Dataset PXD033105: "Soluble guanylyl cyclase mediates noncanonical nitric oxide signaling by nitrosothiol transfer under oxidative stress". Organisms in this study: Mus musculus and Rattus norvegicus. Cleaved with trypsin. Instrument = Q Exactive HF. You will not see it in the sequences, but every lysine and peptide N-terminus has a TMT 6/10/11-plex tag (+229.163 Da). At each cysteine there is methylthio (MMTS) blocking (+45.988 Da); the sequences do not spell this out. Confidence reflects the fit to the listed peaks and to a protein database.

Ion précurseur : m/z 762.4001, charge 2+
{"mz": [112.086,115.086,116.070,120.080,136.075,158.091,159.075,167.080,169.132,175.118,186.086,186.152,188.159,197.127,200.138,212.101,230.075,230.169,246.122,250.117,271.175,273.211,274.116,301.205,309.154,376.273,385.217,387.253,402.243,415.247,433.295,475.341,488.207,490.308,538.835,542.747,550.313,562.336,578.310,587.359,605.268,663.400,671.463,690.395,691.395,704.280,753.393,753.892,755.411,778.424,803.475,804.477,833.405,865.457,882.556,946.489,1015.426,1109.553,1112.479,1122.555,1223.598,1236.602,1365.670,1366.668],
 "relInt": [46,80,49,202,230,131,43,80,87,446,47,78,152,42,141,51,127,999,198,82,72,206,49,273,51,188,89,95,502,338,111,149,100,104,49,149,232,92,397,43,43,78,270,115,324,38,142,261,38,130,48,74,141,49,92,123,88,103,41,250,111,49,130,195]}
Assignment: ANYISSAADNIR (prob. 0.99)
Molecular formula: C62[13C]4H107N18[15N]O22 | Calculated monoisotopic mass: 1522.7943 Da | Precursor error: -5.6 ppm | Explained intensity: 63% | Backbone bonds with an ion: 9 of 11 | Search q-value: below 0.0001 | Observed mass: 1522.786 Da | Residues the ladder does not order: A7-D9
What each peak is:
175.118	y1
402.243	y3
833.405	y8
946.489	y9
1109.553	y10
1223.598	y11
301.205	b1
415.247	b2
578.310	b3
691.395	b4
778.424	b5
865.457	b6
1122.555	b9
1236.602	b10
158.091	y1-NH3
271.175	y2-NH3
385.217	y3-NH3
273.211	a1
387.253	a2
550.313	a3
663.400	a4
753.393	precursor-H2O++
753.892	precursor-NH3++
159.075	internal SA
230.075	internal DN
112.086	imm(R-NH3)
136.075	imm(Y)
230.169	intact tag